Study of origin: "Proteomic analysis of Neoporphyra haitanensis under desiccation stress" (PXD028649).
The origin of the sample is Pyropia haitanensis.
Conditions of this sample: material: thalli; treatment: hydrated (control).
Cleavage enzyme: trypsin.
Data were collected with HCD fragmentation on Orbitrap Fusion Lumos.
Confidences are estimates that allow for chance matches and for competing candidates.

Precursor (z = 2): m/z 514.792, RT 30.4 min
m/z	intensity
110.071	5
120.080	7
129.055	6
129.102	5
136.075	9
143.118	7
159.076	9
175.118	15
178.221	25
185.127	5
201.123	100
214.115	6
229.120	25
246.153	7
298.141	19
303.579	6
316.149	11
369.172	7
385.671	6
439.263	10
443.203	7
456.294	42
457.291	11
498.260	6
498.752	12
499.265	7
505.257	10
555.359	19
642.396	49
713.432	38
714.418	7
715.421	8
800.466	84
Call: DLSASVPLAR
Assignment confidence: firm, 99%
Formula: C44H77N13O15
Intensity explained: 74%
From protein: Uncharacterized protein (I4F81_009660, A0ACC3CA78)
Position in protein: 1007-1016
Stretches of unproven order: D1-L2, P7-L8
Labelled peaks: int(SA) at 159.08 | y(1) at 175.12 | a(2) at 201.12 | b(2) at 229.12 | y(2) at 246.15 | b(3)-18 at 298.14 | b(3) at 316.15 | b(4)-18 at 369.17 | y(4)-17 at 439.26 | y(4) at 456.29 | y(5) at 555.36 | y(6) at 642.40 | y(7) at 713.43 | y(8) at 800.47